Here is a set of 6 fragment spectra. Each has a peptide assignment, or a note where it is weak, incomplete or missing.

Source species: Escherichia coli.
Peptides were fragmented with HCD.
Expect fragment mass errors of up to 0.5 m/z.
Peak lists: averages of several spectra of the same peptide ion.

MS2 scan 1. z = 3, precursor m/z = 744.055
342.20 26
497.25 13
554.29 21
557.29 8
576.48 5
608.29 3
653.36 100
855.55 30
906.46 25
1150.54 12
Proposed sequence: SSELHVPSSPQLITTPTLWH
Confidence in the match: low, 60%
Matched peaks: y2 (342.20), b5 (554.29), y5 or b6 (653.36), y7 (855.55), b9-H2O (906.46)

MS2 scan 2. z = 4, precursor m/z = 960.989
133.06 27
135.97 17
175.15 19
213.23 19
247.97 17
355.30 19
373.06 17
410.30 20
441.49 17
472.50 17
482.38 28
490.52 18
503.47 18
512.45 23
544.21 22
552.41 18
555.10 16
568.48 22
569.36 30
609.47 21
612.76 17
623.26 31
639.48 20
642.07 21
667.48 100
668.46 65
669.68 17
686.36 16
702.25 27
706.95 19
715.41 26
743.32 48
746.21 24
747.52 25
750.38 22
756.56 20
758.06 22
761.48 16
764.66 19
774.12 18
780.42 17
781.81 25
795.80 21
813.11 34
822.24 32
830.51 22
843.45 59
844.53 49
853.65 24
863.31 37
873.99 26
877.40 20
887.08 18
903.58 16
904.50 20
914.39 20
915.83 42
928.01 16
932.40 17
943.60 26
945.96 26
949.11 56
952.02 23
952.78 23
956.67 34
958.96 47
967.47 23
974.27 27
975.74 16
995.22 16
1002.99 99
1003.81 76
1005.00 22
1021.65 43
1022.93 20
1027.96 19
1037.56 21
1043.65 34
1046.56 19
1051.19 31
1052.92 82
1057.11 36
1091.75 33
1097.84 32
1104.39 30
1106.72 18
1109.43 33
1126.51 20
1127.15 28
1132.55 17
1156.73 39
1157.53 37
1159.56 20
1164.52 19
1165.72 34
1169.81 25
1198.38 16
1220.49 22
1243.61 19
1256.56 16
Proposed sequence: RQLGLVPQEFNFNPFETVQQIVVN[+0.9840]QAGYYGVER
Confidence in the match: fairly high, 95%
Matched peaks: imm Y (135.97), y1 (175.15), b5 (568.48), y5 (623.26), b11 2+ (642.07), b6 (667.48), b12 2+ (715.41), b7-NH3 (747.52), b7 (764.66), y7 (843.45), y8 (914.39), prec-H2O 4+ (956.67), b16 2+ (958.96), b9 (1021.65), b21 2+ (1243.61), y11 (1256.56)

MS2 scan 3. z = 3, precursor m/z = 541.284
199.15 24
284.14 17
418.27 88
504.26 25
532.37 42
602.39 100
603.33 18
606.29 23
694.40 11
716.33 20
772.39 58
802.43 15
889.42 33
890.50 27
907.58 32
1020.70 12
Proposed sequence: SQTAFALMGLLAAN[+0.9840]GR
Confidence in the match: fairly high, 90%
Matched peaks: b2-NH3 (199.15), y4 (418.27), y6 (602.39), y6 iso1 (603.33), b6 (606.29), y8 (772.39), b9-H2O (889.42), b9 (907.58), b10 (1020.70)

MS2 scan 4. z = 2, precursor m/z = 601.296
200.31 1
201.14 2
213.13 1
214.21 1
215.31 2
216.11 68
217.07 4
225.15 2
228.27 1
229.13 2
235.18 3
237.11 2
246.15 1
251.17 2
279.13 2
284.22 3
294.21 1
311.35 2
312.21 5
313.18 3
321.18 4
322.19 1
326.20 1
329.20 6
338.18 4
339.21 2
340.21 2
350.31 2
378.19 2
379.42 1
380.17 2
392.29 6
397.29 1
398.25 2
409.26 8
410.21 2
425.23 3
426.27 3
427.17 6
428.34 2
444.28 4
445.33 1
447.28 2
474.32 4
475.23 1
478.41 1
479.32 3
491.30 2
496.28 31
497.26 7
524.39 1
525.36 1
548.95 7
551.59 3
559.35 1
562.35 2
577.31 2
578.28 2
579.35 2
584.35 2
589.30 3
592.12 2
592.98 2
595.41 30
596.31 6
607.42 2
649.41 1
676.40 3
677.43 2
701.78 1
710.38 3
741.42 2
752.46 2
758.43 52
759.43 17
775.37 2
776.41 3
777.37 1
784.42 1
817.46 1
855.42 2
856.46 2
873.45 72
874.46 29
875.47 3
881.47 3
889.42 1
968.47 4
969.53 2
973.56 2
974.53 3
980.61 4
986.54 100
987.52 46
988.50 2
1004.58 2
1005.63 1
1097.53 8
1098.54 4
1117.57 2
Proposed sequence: SQLDYVSAYR
Confidence in the match: high, 99%
Matched peaks: b2 (216.11), b3-NH3 (312.21), y2-NH3 (321.18), b3 (329.20), y2 (338.18), y3-NH3 (392.29), y3 (409.26), y3 iso1 (410.21), b4-NH3 (427.17), b4-NH3 iso1 (428.34), b4 (444.28), b4 iso1 (445.33), y4-NH3 (479.32), y4 (496.28), y4 iso1 (497.26), y5-H2O (577.31), b5-H2O (589.30), y5 (595.41), y5 iso1 (596.31), b5 (607.42), y6 (758.43), y6 iso1 (759.43), b7-H2O (775.37), b7-NH3 (776.41), b7-NH3 iso1 (777.37), y7-NH3 (856.46), y7 (873.45), y7 iso1 (874.46), y8-H2O (968.47), y8 (986.54), y8 iso1 (987.52), y9-NH3 (1097.53), y9-NH3 iso1 (1098.54)

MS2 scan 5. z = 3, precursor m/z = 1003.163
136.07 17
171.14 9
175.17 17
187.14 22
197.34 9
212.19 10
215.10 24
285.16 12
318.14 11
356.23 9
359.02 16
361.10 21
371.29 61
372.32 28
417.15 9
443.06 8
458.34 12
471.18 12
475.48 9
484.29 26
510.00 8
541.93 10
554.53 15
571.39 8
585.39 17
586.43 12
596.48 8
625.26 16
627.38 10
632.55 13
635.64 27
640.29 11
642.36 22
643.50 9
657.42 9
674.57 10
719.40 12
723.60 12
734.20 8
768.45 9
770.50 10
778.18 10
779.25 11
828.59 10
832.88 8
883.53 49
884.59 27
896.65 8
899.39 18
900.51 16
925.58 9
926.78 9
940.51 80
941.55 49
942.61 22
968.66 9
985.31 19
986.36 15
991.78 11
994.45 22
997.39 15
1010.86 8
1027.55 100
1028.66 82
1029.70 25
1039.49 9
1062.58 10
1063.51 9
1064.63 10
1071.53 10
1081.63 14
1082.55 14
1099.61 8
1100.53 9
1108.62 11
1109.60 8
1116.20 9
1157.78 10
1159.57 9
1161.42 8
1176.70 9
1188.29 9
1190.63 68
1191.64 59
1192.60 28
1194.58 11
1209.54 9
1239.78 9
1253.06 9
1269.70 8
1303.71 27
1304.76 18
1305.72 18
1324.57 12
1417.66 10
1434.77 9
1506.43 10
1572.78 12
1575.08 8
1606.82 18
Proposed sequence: TILDQAGAESLLGMGDMLYSGPN[+0.9840]STLPVR
Confidence in the match: high, 99%
Matched peaks: imm Y (136.07), y1 (175.17), a2 (187.14), b2 (215.10), y3 (371.29), y8 2+ (443.06), y4 (484.29), b5 (571.39), y5 (585.39), y11 2+ (596.48), b6 (642.36), b6 iso1 (643.50), y9 (941.55), y9 iso1 (942.61), prec-H2O 3+ (997.39), b21 2+ (1062.58), b11-H2O (1081.63), b11-NH3 (1082.55), b11 (1099.61), b23-H2O 2+ (1159.57), y11 (1191.64), y11 iso1 (1192.60), b13 (1269.70), y12 (1304.76), y12 iso1 (1305.72), b16 (1572.78)

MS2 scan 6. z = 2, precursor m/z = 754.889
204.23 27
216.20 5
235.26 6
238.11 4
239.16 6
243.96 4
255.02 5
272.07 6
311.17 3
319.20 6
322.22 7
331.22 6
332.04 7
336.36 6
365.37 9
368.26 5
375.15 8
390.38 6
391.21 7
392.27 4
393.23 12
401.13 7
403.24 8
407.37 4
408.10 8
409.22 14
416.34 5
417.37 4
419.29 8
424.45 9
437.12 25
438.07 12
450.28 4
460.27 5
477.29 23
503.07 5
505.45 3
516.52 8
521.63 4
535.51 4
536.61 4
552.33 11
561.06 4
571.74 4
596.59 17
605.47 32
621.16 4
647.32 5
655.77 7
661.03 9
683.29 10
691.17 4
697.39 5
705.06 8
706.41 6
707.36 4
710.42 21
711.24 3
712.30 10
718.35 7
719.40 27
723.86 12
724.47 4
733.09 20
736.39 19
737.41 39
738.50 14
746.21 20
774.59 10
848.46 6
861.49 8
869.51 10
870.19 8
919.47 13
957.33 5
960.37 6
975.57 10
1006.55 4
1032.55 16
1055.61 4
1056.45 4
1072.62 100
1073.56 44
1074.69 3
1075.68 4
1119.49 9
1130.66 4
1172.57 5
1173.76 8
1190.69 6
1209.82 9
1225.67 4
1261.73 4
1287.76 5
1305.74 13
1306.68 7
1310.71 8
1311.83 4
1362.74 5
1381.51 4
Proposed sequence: TPTHPNSLALSADGK
Confidence in the match: high, 99%
Matched peaks: y2 (204.23), y3 (319.20), y7 2+ (331.22), y4 (390.38), a4 (409.22), b4-H2O (419.29), b4 (437.12), y5 (477.29), y12 2+ (605.47), b7-NH3 (718.35), prec-H2O 2+ (746.21), y8 (774.59), b8 (848.46), y9 (861.49), b9 (919.47), y10 (975.57), b10 (1032.55), y11-NH3 (1055.61), y11 (1072.62), y11 iso1 (1073.56), b11 (1119.49), b12-H2O (1172.57), b12 (1190.69), y12 (1209.82), b13-H2O (1287.76), b13 (1305.74), b13 iso1 (1306.68), y13 (1310.71), y13 iso1 (1311.83), b14 (1362.74)